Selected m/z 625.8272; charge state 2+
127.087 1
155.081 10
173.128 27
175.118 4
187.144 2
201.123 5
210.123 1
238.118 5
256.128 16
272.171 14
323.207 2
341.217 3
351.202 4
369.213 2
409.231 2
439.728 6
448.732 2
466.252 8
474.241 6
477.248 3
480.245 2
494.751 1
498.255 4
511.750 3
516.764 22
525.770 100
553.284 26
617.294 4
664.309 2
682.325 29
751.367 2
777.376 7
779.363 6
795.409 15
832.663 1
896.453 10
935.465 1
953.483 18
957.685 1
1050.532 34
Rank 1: SIPGTLESGHPR (0.99)
Chemical formula: C53H87N17O18; Precursor mass error: -1.3 ppm; Backbone bonds with an ion: 10 of 11; Neutral mass: 1249.640 Da
Fragment annotation:
127.087 1 internal PG-CO
155.081 10 internal PG
173.128 27 a2
175.118 4 y1
187.144 2 ?
201.123 5 b2
210.123 1 ?
238.118 5 internal PGT-H2O
256.128 16 internal PGT
272.171 14 y2
323.207 2 ?
341.217 3 ?
351.202 4 ?
369.213 2 internal IPGT
409.231 2 y3
439.728 6 y8-H2O++
448.732 2 y8++
466.252 8 y4
474.241 6 ?
477.248 3 y9++
480.245 2 ?
494.751 1 ?
498.255 4 internal PGTLE
511.750 3 ?
516.764 22 y10-H2O++
525.770 100 y10++
553.284 26 y5
617.294 4 ?
664.309 2 y6-H2O
682.325 29 y6
751.367 2 ?
777.376 7 ?
779.363 6 ?
795.409 15 y7
832.663 1 ?
896.453 10 y8
935.465 1 y9-H2O
953.483 18 y9
957.685 1 ?
1050.532 34 y10

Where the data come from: Sampled organism(s): Homo sapiens. The peptide ions were fragmented by HCD.